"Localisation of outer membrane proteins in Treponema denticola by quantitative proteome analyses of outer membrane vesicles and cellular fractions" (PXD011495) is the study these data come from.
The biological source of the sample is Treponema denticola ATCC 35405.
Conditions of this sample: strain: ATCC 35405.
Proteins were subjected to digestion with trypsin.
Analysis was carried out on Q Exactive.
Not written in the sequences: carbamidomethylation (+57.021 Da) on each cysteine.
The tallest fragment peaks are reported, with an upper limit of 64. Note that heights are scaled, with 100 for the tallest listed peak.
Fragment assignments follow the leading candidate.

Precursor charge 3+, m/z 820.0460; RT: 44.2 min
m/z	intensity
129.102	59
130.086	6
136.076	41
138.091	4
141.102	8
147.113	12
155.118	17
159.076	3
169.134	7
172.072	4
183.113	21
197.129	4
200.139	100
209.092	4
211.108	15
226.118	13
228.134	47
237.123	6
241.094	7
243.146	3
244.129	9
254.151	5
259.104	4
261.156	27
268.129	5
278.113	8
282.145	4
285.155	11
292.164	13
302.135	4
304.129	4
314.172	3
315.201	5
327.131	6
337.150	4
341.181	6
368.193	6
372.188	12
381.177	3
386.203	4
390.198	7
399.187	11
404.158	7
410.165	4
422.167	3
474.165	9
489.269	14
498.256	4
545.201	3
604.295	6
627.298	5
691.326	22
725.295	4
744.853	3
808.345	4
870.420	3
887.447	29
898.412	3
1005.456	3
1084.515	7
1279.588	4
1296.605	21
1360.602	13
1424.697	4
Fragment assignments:
y1 +K 147.113
y2 +N 261.156
y3 +E 390.198
y4 +V 489.269
y5 +D 604.295
y6 +S 691.326
y8 +PV 887.447
y12 1360.602
y13^2 +K 744.853
y16^2 +GSY 898.412
b2 +NL 228.134
b3 +G 285.155
b4 +T 386.203
y1-18 129.102
y1-17 130.086
y2-18 243.146
y2-17 244.129
y3-18 372.188
y8-17 870.420
y12-64 1296.605
y13-64 1424.697
b2-17 211.108
b3-17 268.129
b4-18 368.193
a2 200.139
int. GT 159.076
int. PV-28 169.134
int. NG 172.072
int. PV 197.129
int. NGS-18 241.094
int. NGS 259.104
int. YN 278.113
int. YK 292.164
int. VSD 302.135
int. PDN 327.131
int. KPD 341.181
int. PVSD 399.187
int. YNGS 422.167
int. PDNM[Oxidation] 474.165
int. PVSDV 498.256
int. PVSDVE 627.298
imm. Y 136.076
Top candidate: NLGTYNGSYKPDNM[Oxidation]PVSDVENK
Assignment confidence: high, 99%
Close rivals: none close
Modifications: oxidation on M14 | Elemental formula: C104H160N28O39S | Theoretical neutral mass: 2457.1118 Da | Precursor mass error: +1.8 ppm | Explained intensity: 81% | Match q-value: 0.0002 | Protein match: Efflux pump component MtrF (mtrF, Q73K91) | Residues: 240-261 | Residues the ladder does not order: N1-L2, Y5-N6, G7-Y9, P11-M14, P15-V16